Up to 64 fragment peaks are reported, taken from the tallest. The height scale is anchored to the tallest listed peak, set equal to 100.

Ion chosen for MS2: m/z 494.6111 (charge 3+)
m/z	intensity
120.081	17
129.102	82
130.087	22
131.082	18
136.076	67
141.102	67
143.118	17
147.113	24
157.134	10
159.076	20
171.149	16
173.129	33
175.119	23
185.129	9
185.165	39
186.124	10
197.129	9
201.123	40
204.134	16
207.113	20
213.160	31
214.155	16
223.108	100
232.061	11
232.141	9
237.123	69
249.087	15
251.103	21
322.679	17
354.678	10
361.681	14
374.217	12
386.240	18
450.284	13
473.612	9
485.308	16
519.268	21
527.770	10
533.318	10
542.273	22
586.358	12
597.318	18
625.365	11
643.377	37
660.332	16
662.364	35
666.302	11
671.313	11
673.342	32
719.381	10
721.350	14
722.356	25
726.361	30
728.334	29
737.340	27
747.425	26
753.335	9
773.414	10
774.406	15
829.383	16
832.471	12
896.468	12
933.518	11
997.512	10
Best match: K[Carbamidomethyl]TVVTGIEM[Oxidation]FRK
Estimated confidence: tentative, 60%
Alternatives: [Carbamidomethyl]-KTVVTGIEM[Oxidation]FRK (doubtful, 30%)
The fragments leave the site open.
Marked peaks (best match):
147.113,y(1)
450.284,y(3)
597.318,y(4)
726.361,y(5)
896.468,y(7)
997.512,y(8)
386.240,b(3)
485.308,b(4)
586.358,b(5)
643.377,b(6)
129.102,y(1)-H2O
130.087,y(1)-NH3
533.318,y(4)-CH4SO
662.364,y(5)-CH4SO
354.678,y(5)-H2O(2+)
832.471,y(7)-CH4SO
933.518,y(8)-CH4SO
625.365,b(6)-H2O
120.081,immonium F

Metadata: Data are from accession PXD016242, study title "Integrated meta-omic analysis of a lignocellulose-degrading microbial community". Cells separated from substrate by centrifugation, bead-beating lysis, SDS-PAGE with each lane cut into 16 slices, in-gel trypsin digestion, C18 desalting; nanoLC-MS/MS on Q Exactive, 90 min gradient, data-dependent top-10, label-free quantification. Experimental condition: organism: SEM1b microbial consortium (Ruminiclostridium thermocellum, Coprothermobacter proteolyticus, Methanothermobacter thermautotrophicus and others); material: cells from culture; medium: spruce cellulose medium; time: 38 h. Enzyme: trypsin. Fragmentation: HCD; instrument: Q Exactive.